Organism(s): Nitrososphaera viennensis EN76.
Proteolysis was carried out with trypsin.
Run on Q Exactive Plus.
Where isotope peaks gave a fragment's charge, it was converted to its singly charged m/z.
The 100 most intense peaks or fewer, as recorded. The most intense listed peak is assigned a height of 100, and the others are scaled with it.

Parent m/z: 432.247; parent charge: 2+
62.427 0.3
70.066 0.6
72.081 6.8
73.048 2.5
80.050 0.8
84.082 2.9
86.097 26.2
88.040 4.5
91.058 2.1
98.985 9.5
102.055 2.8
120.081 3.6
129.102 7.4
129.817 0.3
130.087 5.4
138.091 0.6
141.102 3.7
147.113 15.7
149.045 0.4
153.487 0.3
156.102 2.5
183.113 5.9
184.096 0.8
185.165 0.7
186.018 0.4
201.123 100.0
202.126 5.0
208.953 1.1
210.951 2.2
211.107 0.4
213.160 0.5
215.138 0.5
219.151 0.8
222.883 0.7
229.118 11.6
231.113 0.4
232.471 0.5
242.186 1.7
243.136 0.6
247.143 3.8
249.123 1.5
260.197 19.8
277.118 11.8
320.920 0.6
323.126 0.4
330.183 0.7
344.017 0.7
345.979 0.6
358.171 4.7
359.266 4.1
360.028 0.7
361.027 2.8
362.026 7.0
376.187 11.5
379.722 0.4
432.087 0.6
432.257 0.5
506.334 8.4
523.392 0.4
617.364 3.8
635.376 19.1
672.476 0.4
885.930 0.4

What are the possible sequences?
* DLEFVIK (99%)

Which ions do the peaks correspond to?
147.113 y1, 260.197 y2, 359.266 y3, 506.334 y4, 635.376 y5, 229.118 b2, 129.102 y1-18, 130.087 y1-17, 242.186 y2-18, 617.364 y5-18, 211.107 b2-18, 88.040 a1, 201.123 a2, 185.165 VI-28 internal, 213.160 VI internal, 215.138 LE-28 internal, 219.151 FV-28 internal, 243.136 LE internal, 247.143 FV internal, 249.123 EF-28 internal, 277.118 EF internal, 376.187 EFV internal, 72.081 imm V, 84.082 imm K-17, 86.097 imm L/I, 102.055 imm E, 120.081 imm F, 202.126 a2+i